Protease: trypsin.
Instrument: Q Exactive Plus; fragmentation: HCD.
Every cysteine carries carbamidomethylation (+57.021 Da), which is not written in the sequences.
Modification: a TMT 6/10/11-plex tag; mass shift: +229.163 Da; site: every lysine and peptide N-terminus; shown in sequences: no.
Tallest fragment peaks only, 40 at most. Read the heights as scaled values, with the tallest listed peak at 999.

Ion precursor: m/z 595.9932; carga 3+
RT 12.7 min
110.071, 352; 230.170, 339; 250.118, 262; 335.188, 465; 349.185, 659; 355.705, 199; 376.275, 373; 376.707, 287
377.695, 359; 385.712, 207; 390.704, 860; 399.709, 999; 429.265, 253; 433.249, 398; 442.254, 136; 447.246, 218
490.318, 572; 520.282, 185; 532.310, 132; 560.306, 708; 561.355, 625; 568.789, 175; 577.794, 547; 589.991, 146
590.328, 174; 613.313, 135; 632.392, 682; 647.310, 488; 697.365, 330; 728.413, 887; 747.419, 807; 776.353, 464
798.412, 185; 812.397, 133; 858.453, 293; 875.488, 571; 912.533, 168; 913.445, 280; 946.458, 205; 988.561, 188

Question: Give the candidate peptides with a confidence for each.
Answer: AQMHTIQDAANK
ID confidence: very strong, 99%
Competing matches: n/a

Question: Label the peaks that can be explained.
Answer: 399.71 -> b5^2, 390.70 -> b5-18^2, 747.42 -> y5, 560.31 -> b3, 632.39 -> y4, 349.19 -> b4^2, 561.36 -> y3, 490.32 -> y2, 577.79 -> b8^2, 376.28 -> y1, 110.07 -> immonium H, 230.17 -> whole tag, 697.37 -> b4, 858.45 -> y6-17, 429.27 -> b2, 447.25 -> b6-18^2, 988.56 -> y7, 520.28 -> b7^2, 798.41 -> b5, 568.79 -> b8-18^2, 590.33 -> precursor-18^3 13C, 589.99 -> precursor-18^3, 613.31 -> b9^2, 532.31 -> a3

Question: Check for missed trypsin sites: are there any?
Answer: Missed sites: 0.